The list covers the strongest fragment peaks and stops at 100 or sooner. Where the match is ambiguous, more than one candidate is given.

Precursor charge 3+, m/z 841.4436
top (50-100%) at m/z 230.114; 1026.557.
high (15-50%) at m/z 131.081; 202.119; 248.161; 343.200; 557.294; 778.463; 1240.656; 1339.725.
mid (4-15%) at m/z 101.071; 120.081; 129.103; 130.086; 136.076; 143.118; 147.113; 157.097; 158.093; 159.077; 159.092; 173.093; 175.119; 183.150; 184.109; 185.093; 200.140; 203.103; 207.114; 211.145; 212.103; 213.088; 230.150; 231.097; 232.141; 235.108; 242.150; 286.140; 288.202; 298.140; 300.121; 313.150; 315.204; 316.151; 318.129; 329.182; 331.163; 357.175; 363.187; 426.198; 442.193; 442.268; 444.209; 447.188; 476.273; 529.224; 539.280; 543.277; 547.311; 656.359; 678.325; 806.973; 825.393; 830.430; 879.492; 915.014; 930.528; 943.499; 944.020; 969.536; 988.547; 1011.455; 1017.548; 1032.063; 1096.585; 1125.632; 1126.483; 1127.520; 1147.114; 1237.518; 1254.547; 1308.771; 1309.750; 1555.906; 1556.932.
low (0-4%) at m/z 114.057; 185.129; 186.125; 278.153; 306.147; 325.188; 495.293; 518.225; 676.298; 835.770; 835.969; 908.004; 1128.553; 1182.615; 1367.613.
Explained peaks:
| m/z | ion |
|---|---|
| 147.11 | y1 |
| 248.16 | y2 |
| 363.19 | y3 |
| 476.27 | y4 |
| 547.31 | y5 |
| 1555.91 | y14 |
| 778.46 | y14^2+ |
| 835.97 | y15^2+ |
| 879.49 | y16^2+ |
| 915.01 | y17^2+ |
| 988.55 | y18^2+ |
| 1032.06 | y19^2+ |
| 1096.59 | y20^2+ |
| 1147.11 | y21^2+ |
| 1182.62 | y22^2+ |
| 159.08 | b1 |
| 230.11 | b2 |
| 331.16 | b3 |
| 129.10 | y1-H2O |
| 130.09 | y1-NH3 |
| 230.15 | y2-H2O |
| 173.09 | y3-H2O^2+ |
| 212.10 | b2-H2O |
| 313.15 | b3-H2O |
| 442.19 | b4-H2O |
| 529.22 | b5-H2O |
| 676.30 | b6-H2O |
| 131.08 | a1 |
| 202.12 | a2 |
| 835.77 | p-NH3^3+ |
| 183.15 | int(PI-CO) |
| 185.09 | int(DP-CO) |
| 185.13 | int(AL) |
| 203.10 | int(TE-CO) |
| 207.11 | int(SF-CO) |
| 211.15 | int(PI) |
| 213.09 | int(DP) |
| 231.10 | int(TE) |
| 235.11 | int(SF) |
| 242.15 | int(AVA) |
| 300.12 | int(SDP) |
| 306.15 | int(SFA) |
| 318.13 | int(TES) |
| 120.08 | imm F |
| 136.08 | imm Y |
Peptide matches:
#1 [Carbamidomethyl]-TATESFASDPILYRPVAVALDTK (0.80)
Neutral mass: 2521.309 Da

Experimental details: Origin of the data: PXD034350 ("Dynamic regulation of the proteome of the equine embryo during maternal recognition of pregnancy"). The specimen is from Equus caballus. The study examines how the proteome and transcriptome of the equine embryo change during maternal recognition of pregnancy. Embryos were collected by uterine flushing from mares on days 10 to 13 after ovulation, and proteins were compared mainly between small (≤5 mm) and large (≥7 mm) embryos. Sample details: material: embryo (conceptus). The digesting enzyme was trypsin. The measurements used Q Exactive HF as the mass spectrometer and HCD for fragmentation.